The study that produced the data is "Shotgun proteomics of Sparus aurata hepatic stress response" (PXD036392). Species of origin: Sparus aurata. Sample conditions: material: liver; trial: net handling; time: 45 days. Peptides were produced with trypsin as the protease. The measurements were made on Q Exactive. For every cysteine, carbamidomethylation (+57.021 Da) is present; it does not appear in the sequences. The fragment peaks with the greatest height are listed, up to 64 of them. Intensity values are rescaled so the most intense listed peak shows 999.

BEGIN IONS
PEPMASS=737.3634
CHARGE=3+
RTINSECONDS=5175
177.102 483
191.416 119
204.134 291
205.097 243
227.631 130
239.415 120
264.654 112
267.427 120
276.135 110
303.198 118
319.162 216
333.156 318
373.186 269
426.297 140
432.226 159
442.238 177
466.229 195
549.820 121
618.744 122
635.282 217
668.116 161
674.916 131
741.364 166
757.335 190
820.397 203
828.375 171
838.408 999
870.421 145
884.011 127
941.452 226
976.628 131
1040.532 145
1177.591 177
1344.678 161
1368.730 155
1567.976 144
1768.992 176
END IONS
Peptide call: GFQVAPEHHNAAIPFQFN[Deamidated]GK (confidence 90%)
Modified residues: deamidation on N18 | Chemical formula: C102H144N28O28 | Precursor mass error: -1.0 ppm | Matched intensity: 52% | Bonds covered: 9 of 19 | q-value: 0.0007 | Observed mass: 2209.068 Da | Order not fixed by the main ion series: G1-F2, A5-H8, H9-I13, F15-Q16, G19-K20
Peak labels: a2 177.102; y2 204.134; b2 205.097; int FQ 276.135; y3 319.162; b3 333.156; int PFQ 373.186; b4 432.226; y4 466.229; int PFQFN[Deamidated] 635.282; y6 741.364; y7 838.408; y12 1344.678